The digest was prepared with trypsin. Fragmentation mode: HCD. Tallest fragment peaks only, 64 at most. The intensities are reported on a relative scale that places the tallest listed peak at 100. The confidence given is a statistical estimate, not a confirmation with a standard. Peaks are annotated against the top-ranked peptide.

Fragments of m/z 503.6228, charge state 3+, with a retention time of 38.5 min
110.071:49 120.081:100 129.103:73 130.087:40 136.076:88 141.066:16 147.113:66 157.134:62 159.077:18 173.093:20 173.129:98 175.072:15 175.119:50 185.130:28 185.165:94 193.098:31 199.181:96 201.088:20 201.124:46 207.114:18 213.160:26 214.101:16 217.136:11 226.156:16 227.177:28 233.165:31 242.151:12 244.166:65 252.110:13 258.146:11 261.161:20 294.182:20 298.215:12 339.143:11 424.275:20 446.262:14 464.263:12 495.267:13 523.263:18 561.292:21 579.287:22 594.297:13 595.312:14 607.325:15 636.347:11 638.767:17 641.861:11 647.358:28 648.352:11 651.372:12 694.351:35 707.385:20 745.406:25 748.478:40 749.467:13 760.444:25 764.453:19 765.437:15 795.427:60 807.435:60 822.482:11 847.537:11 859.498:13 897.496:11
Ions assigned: 147.113 [y1 +K] | 244.166 [y2 +P] | 647.358 [y6] | 760.444 [y7 +I] | 897.496 [y8 +H] | 641.861 [y12++] | 227.177 [b2 +LI] | 298.215 [b3 +A] | 129.103 [y1-H2O] | 130.087 [y1-NH3] | 226.156 [y2-H2O] | 199.181 [a2] | 339.143 [int(SNH)] | 110.071 [immonium H] | 120.081 [immonium F]
Matches:
* LIAISNHIAFANPK (99%)
Intensity explained: 33%
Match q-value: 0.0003
Neutral mass: 1507.847 Da
Residues whose order the peaks leave open: I4-N6, A9-N12